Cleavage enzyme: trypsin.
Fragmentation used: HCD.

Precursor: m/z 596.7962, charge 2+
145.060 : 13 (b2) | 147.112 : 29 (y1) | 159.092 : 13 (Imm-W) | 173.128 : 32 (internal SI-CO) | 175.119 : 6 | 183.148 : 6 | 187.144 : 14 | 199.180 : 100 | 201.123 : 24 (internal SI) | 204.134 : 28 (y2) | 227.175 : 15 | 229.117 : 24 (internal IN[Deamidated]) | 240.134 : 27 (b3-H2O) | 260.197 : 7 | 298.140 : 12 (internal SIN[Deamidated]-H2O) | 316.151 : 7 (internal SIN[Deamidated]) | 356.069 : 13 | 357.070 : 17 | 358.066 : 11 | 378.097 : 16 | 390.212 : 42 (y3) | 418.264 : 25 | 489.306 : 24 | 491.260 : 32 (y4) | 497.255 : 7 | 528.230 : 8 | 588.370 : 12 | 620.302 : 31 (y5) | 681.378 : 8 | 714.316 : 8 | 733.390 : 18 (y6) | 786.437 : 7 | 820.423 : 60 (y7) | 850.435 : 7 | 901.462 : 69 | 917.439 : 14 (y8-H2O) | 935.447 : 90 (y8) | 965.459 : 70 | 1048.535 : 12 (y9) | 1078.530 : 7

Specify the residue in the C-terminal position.
That is lysine (K).

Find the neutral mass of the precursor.
1191.578 Da. Working: subtract the proton mass 1.00728 from the m/z, then multiply by 2.

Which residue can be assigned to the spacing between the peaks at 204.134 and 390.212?
The gap is 186.078, which matches tryptophan (W), residue mass 186.079.

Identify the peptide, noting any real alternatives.
GSIN[Deamidated]SLETWGK, 99%